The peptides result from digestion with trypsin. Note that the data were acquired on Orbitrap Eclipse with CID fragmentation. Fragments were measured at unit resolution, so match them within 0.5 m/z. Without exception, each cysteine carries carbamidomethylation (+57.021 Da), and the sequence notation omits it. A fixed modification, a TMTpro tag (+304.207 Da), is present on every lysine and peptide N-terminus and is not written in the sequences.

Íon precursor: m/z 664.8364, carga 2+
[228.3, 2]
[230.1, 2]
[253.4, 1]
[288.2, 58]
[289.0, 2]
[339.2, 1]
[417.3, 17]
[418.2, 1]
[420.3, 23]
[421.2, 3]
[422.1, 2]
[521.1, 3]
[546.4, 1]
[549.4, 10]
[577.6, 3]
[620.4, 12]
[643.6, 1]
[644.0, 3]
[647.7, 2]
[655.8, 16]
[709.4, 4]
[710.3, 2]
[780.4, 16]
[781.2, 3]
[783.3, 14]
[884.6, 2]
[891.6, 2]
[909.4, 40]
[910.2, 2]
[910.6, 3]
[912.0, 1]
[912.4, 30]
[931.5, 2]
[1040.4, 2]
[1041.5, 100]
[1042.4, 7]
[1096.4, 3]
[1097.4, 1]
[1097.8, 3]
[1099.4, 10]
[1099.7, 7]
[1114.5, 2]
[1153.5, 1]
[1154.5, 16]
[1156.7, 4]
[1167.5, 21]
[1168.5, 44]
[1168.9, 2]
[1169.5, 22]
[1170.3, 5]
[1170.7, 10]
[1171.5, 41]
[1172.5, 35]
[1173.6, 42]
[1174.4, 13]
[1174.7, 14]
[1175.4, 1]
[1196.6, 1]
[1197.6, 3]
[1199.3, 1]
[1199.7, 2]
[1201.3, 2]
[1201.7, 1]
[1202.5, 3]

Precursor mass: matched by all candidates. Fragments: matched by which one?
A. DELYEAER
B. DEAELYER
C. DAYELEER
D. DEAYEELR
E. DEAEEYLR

Option: D; peptide: DEAYEELR. Matched b and y ions: 5 for A, 7 for B, 5 for C, 13 for D and 9 for E.

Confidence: 99%
Ion assignments:
288.2 → y2
417.3 → y3
418.2 → y3 13C
420.3 → b1
421.2 → b1 13C
549.4 → b2
620.4 → b3
655.8 → precursor-H2O++
709.4 → y5
710.3 → y5 13C
780.4 → y6
783.3 → b4
909.4 → y7
912.4 → b5
1041.5 → b6
1042.4 → b6 13C
1154.5 → b7